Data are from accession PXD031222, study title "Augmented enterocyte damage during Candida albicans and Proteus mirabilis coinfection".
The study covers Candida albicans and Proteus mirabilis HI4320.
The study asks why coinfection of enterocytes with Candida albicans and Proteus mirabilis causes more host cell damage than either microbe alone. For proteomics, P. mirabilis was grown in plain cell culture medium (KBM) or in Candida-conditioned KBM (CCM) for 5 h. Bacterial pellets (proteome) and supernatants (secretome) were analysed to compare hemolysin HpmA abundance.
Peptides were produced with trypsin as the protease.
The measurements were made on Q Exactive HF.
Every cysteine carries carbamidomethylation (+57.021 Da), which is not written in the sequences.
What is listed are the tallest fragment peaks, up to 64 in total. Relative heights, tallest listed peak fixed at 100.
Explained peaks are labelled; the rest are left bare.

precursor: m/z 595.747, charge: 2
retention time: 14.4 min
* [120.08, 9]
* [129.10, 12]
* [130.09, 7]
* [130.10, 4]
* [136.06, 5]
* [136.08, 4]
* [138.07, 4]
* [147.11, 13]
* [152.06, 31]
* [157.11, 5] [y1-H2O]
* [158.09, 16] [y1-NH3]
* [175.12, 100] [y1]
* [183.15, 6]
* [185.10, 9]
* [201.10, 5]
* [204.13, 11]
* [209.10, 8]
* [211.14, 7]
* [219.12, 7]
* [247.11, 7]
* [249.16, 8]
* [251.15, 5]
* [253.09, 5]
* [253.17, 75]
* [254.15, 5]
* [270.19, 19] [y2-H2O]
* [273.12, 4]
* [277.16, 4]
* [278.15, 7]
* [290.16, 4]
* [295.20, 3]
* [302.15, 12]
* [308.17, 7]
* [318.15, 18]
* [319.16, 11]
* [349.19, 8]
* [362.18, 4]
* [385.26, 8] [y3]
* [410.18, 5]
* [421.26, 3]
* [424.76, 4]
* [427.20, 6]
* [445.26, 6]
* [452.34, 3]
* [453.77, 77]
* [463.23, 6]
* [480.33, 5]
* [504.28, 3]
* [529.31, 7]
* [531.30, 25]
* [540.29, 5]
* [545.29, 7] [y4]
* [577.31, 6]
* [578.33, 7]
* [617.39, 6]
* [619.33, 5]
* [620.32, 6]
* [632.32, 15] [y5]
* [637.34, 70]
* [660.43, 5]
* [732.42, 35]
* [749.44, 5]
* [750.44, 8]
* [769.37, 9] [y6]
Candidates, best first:
#1 M[+15.9949]GGCHSCPIR (99%)
Formula: C45H75N17O15S3
Calculated mass: 1189.4791 Da
Bond coverage: 5 of 9
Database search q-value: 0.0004
From protein: Aldehyde ferredoxin oxidoreductase (PMI0069, B4EU06)
Residues: 304-313
Species: Proteus mirabilis
Measured neutral mass: 1189.479 Da
Order taken from the database: M1-C4, P8-I9